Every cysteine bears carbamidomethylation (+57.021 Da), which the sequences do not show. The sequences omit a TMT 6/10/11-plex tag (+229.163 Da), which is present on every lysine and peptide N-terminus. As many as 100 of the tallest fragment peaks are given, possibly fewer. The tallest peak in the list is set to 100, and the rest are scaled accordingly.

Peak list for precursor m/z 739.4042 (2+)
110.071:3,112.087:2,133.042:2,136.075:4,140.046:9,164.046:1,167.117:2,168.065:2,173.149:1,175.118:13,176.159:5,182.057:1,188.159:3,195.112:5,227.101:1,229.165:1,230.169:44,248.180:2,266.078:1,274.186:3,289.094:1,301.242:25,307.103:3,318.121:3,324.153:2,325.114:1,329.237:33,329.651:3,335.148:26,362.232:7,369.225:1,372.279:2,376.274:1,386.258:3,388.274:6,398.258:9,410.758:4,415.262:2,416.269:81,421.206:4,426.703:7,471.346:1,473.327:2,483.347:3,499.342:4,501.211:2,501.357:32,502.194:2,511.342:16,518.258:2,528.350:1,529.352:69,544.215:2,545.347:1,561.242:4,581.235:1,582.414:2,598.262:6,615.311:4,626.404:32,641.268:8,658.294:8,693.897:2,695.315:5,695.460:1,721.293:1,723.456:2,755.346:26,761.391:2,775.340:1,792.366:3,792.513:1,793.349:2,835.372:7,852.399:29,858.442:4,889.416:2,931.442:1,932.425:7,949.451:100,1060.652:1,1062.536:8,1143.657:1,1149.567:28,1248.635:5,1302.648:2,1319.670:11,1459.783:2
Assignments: 175.118 = y1 +R, 335.148 = y2 +C, 561.242 = y4 +PE, 658.294 = y5 +P, 329.651 = y5^2, 755.346 = y6 +P, 852.399 = y7 +P, 426.703 = y7^2, 949.451 = y8 +P, 1062.536 = y9 +L, 1149.567 = y10 +S, 329.237 = b1 +V, 416.269 = b2 +S, 529.352 = b3 +L, 626.404 = b4 +P, 723.456 = b5 +P, 1143.657 = b9, 318.121 = y2-17, 544.215 = y4-17, 641.268 = y5-17, 835.372 = y7-17, 931.442 = y8-18, 932.425 = y8-17, 398.258 = b2-18, 511.342 = b3-18, 301.242 = a1, 388.274 = a2, 501.357 = a3, 695.460 = a5, 167.117 = internal-PP-28, 195.112 = internal-PP, 227.101 = internal-PE, 324.153 = internal-PPE, 421.206 = internal-PPPE, 518.258 = internal-PPPPE, 581.235 = internal-PPPEC, 615.311 = internal-PPPPPE, 112.087 = R-17 immonium, 133.042 = C(cam) immonium, 230.169 = tag ion
Peptide call: VSLPPPPPECR (99%)
Precursor error: -1.6 ppm | Intensity explained: 83% | Bonds covered: 9 of 10 | Neutral mass: 1476.794 Da

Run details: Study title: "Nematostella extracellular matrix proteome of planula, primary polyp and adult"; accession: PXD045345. Biological source: Nematostella vectensis. Experimental condition: material: decellularized mesoglea (extracellular matrix). Protease for the digest: trypsin. Instrument | Q Exactive.